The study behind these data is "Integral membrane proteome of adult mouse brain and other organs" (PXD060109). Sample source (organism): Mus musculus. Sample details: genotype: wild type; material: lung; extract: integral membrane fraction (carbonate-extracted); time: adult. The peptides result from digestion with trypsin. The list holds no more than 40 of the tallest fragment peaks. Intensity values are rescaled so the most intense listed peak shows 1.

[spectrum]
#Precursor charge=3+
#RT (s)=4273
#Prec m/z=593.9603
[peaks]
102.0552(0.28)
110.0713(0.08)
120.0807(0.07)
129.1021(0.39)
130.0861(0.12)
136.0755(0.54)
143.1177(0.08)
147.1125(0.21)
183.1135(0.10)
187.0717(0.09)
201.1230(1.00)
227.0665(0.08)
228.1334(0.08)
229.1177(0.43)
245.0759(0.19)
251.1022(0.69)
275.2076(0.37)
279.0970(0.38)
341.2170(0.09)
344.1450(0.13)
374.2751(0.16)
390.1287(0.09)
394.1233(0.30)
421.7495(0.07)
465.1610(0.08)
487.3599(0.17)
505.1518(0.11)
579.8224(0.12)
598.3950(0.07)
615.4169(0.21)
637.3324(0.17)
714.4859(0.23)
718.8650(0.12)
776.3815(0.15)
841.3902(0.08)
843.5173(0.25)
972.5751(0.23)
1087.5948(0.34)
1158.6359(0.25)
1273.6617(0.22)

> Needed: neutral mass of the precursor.
The m/z less the proton mass (1.00728), all multiplied by 3, is 1778.859 Da.

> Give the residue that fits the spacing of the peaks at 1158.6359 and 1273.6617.
The interval measures 115.0258 and matches aspartate (D), residue mass 115.0269.

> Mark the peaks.
147.1125,y1 +K
275.2076,y2 +K
374.2751,y3 +V
487.3599,y4 +L
615.4169,y5 +Q
714.4859,y6 +V
972.5751,y8 +EE
1087.5948,y9 +D
1158.6359,y10 +A
579.8224,y10²⁺
1273.6617,y11 +D
637.3324,y11²⁺
718.8650,y12²⁺ +Y
776.3815,y13²⁺ +D
229.1177,b2 +VE
344.1450,b3 +D
129.1021,y1-H2O
130.0861,y1-NH3
598.3950,y5-NH3
201.1230,a2
187.0717,DA internal
227.0665,ED-H2O internal
228.1334,VQ internal
245.0759,ED internal
251.1022,DY-CO internal
279.0970,DY internal
341.2170,VQL internal
394.1233,DYD internal
465.1610,DYDA internal
102.0552,immonium E
136.0755,immonium Y

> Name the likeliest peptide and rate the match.
VEDYDADEEVQLVKK (very strong)

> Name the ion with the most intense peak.
The identity of the m/z 201.1230 peak is a2: the first 2 residues (VE), charge 1+, minus CO.

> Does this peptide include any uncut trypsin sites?
Missed cleavage count: 1; located after K14.

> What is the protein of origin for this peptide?
Basal cell adhesion molecule (Bcam, Q9R069), residues 332 to 346.

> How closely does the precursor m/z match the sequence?
The m/z calculates to 593.9598, so the error is +0.9 ppm.